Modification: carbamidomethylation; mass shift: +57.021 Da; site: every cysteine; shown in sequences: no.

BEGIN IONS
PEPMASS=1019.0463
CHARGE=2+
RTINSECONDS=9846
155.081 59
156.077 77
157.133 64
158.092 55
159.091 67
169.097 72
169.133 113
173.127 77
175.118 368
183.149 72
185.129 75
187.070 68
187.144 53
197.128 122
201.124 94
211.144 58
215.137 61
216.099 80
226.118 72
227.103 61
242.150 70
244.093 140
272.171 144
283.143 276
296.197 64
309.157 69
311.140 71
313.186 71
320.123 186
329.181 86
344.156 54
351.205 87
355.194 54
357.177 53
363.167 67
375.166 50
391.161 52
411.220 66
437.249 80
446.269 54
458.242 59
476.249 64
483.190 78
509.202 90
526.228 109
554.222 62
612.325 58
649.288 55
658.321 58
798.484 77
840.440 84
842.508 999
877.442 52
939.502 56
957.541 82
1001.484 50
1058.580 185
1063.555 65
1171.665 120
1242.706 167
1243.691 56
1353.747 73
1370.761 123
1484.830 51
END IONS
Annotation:
mz,ion
842.508,y(8)
175.118,y(1)
283.143,a(2)
320.123,int(FGD)
1058.580,y(10)
1242.706,y(12)
244.093,int(GDA)
1370.761,y(13)
197.128,int(PV)
1171.665,y(11)
169.133,int(PV-28)
526.228,a(5)
201.124,int(VT)
957.541,y(9)
483.190,b(4)
173.127,int(VT-28)
185.129,int(AI)
1353.747,y(13)-17
313.186,int(AIQ)
311.140,b(2)
242.150,int(IQ)
187.070,int(DA)
411.220,int(DPVV)
296.197,int(PVV)
157.133,int(AI-28)
554.222,b(5)
215.137,int(LT)
158.092,y(1)-17
649.288,b(6)-18
446.269,y(4)
357.177,int(GDAI)
187.144,int(LT-28)
391.161,int(FGDA)
Putative peptide: YFGDAIQALTDPVVTATVR, probability 0.99
Mods: none
Calculated monoisotopic mass: 2036.0579 Da
Explained intensity: 67%
Cleavages seen: 11 of 18
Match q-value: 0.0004
Protein's organism: Chlamydomonas reinhardtii
Measured neutral mass: 2036.078 Da
Residues whose order the peaks leave open: Y1-F2, G3-D4, P12-T15, A16-V18

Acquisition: The sample was sourced from Chlamydomonas reinhardtii. Experimental condition: strain: M32; genotype: wild type; material: isolated cilia. Digestion enzyme: trypsin. The mass spectrometer used was Q Exactive HF, with HCD as the fragmentation method.